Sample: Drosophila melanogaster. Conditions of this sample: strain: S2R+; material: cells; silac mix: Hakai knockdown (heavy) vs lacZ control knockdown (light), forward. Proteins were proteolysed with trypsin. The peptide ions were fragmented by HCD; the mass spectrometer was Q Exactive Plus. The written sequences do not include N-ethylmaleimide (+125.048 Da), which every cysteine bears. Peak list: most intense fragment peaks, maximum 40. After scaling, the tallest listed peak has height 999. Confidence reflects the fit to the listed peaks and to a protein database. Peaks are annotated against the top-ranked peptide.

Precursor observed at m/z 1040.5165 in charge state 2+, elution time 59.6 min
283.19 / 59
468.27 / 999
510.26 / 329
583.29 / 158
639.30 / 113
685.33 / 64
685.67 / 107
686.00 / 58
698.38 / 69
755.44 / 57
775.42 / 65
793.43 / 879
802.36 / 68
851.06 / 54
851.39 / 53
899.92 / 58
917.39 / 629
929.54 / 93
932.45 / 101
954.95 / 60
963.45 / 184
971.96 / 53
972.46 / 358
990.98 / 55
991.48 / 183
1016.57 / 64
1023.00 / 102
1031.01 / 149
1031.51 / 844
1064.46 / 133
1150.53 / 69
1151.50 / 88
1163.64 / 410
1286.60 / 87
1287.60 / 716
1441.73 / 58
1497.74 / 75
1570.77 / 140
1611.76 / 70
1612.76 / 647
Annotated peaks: 283.19 y2 | 468.27 y4 | 583.29 y5 | 793.43 y7 | 929.54 y8 | 1016.57 y9 | 1163.64 y10 | 1441.73 y12 | 1570.77 y13 | 990.98 y16(2+) | 510.26 b4 | 639.30 b5 | 802.36 b6 | 917.39 b7 | 1064.46 b8 | 1287.60 b10 | 1497.74 b12 | 1612.76 b13 | 963.45 b16(2+) | 775.42 y7-18 | 954.95 b16-17(2+) | 1031.51 prec-18(2+)
Likeliest peptide: VR(+10)EDEYDFSK(+8)PLDGQQK(+8) - confident
Molecular formula: C71[13C]18H136N16[15N]8O32; Calculated monoisotopic mass: 2079.0119 Da; Precursor error: +3.1 ppm; Share of listed intensity explained: 79%; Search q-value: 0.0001; Protein's organism: Drosophila melanogaster; Residues the ladder does not order: R2-D4, P11-L12, G14-Q15